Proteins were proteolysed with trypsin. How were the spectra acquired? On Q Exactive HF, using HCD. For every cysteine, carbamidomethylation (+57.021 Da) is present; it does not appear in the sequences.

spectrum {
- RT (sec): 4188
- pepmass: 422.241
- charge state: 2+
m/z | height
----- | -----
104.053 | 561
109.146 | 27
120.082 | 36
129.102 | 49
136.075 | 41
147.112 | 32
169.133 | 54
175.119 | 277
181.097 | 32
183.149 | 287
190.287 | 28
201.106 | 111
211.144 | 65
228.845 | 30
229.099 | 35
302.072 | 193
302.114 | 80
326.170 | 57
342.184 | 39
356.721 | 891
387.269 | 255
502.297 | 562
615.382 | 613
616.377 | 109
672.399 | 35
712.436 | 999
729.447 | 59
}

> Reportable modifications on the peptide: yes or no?
The answer is no.

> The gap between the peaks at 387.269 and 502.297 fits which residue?
That is a gap of 115.028, so it matches aspartate (D) (residue mass 115.027).

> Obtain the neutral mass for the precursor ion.
The expression (m/z − 1.00728) × 2 evaluates to 842.467 Da.

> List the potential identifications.
MPLDVIR (secure)

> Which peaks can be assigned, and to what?
y6 (712.436); y6++ (356.721); y5 (615.382); y4 (502.297); imm M (104.053); PL-CO internal (183.149); y1 (175.119); y3 (387.269); a2 (201.106); PL internal (211.144); PLD internal (326.170); b3 (342.184); b2 (229.099)

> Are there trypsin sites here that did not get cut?
None were missed.

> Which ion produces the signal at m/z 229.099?
m/z 229.099 is due to b2, that is, the first 2 residues (MP), charge 1+.